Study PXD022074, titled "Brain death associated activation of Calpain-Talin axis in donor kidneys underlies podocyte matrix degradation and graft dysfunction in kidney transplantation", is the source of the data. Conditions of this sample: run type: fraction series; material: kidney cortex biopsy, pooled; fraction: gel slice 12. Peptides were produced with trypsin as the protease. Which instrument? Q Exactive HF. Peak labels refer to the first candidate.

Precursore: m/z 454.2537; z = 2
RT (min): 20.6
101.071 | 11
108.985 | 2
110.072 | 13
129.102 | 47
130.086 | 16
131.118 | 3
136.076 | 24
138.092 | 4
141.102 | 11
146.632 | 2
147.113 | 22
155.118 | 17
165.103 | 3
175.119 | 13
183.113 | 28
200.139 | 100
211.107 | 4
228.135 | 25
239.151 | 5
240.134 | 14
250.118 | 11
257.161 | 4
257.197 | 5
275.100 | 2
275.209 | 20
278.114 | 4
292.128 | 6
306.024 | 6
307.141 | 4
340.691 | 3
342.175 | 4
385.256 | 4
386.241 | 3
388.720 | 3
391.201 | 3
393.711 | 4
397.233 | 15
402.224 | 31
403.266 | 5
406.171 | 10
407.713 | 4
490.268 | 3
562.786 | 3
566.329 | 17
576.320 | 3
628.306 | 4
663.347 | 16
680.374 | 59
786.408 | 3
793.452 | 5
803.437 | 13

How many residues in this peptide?
Number of residues: 7.

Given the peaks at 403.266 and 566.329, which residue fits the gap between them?
A difference of 163.063 is observed; it matches tyrosine (Y), residue mass 163.063.

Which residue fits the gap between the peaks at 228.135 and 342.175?
The match is asparagine (N): gap 114.040, residue mass 114.043.

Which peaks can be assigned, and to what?
  147.113 y1+ +K
  275.209 y2+ +K
  403.266 y3+ +Q
  566.329 y4+ +Y
  680.374 y5+ +N
  340.691 y5++
  793.452 y6+ +L
  397.233 y6++
  228.135 b2+ +NL
  342.175 b3+ +N
  129.102 y1-H2O+
  130.086 y1-NH3+
  257.197 y2-H2O+
  385.256 y3-H2O+
  386.241 y3-NH3+
  663.347 y5-NH3+
  388.720 y6-NH3++
  211.107 b2-NH3+
  200.139 a2+
  250.118 NY-CO internal
  257.161 QK internal
  278.114 NY internal
  292.128 YQ internal
  391.201 LNY internal
  406.171 NYQ internal
  101.071 imm Q
  136.076 imm Y

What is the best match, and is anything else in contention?
NLNYQKK (99%)

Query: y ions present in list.
y1, y2, y3, y4, y5 and y6.

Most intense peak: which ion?
m/z 200.139 is due to a2+, that is, the first 2 residues (NL), charge 1+, minus CO.

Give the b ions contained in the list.
b2 and b3.